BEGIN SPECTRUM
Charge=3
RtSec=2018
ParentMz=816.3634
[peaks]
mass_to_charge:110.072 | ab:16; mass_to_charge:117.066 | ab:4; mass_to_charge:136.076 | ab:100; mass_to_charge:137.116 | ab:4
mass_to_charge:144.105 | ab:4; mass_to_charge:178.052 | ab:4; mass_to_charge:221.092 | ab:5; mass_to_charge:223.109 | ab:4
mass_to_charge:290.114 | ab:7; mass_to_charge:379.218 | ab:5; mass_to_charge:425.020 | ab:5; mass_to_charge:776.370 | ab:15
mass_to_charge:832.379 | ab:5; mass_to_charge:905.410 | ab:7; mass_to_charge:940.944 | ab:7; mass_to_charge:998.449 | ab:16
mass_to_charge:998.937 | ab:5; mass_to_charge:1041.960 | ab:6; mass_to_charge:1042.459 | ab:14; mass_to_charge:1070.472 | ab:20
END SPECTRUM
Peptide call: GSYGSDAEEEEYR(+10)QQLSEHSK(+8) (confidence 90%)
PTMs: a heavy SILAC label on R13 and a heavy SILAC label on K21
Monoisotopic mass: 2446.0640 Da
Share of listed intensity explained: 91%
Cleavages seen: 7 of 20
Neutral mass: 2446.068 Da
Marked peaks: 110.072 immonium H, 117.066 a2, 136.076 immonium Y, 137.116 y1-H2O, 221.092 int YG, 290.114 b3-H2O, 379.218 y3, 776.370 y12++, 832.379 y13-NH3++, 905.410 y14++, 940.944 y15++, 998.449 y16++, 1041.960 y17++, 1042.459 y17++ isotope, 1070.472 y18++

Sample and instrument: Experimental condition: organism: Homo sapiens; hepatitis C virus; strain: Huh7.5; material: cell lysate streptavidin pull-down; extract: biotinylated proteins, streptavidin enrichment, in-gel trypsin digest. Enzymatic digestion was performed using trypsin. For these measurements the instrument was Q Exactive and fragmentation was done by HCD.